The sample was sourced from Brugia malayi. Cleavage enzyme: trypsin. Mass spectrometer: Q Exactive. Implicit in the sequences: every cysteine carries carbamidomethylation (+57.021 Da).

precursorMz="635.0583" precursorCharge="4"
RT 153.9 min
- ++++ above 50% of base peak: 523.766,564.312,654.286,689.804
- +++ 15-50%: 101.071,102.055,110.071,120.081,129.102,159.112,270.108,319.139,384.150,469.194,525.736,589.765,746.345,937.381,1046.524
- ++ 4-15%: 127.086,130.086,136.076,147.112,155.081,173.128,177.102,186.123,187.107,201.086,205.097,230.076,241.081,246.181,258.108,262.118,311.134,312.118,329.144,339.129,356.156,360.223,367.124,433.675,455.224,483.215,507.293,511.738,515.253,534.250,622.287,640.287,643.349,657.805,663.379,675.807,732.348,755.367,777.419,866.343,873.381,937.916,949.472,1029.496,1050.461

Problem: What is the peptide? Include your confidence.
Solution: SVEM[Oxidation]HHEALQEALPGDNVGFNVK (98%)

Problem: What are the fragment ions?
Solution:
y1 147.112
y2 246.181
y3 360.223
y4 507.293
y5 564.312
y6 663.379
y7 777.419
y9 949.472
y10 1046.524
y10^2 523.766
b2 187.107
b7 866.343
b7^2 433.675
b8 937.381
b8^2 469.194
b9 1050.461
b9^2 525.736
b10^2 589.765
b11^2 654.286
b12^2 689.804
b13^2 746.345
b17^2 937.916
y1-18 129.102
y1-17 130.086
y10-17 1029.496
y10-17^2 515.253
b8-64 873.381
a2 159.112
internal-PG-28 127.086
internal-PG 155.081
internal-GF-28 177.102
internal-EA 201.086
internal-GF 205.097
internal-DN 230.076
internal-QE 258.108
internal-FN 262.118
internal-PGD 270.108
internal-QEA-18 311.134
internal-GFN 319.139
internal-QEA 329.144
internal-PGDN 384.150
internal-PGDNV 483.215
imm(Q) 101.071
imm(E) 102.055
imm(H) 110.071
imm(F) 120.081

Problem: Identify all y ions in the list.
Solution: y1, y2, y3, y4, y5, y6, y7, y9 and y10.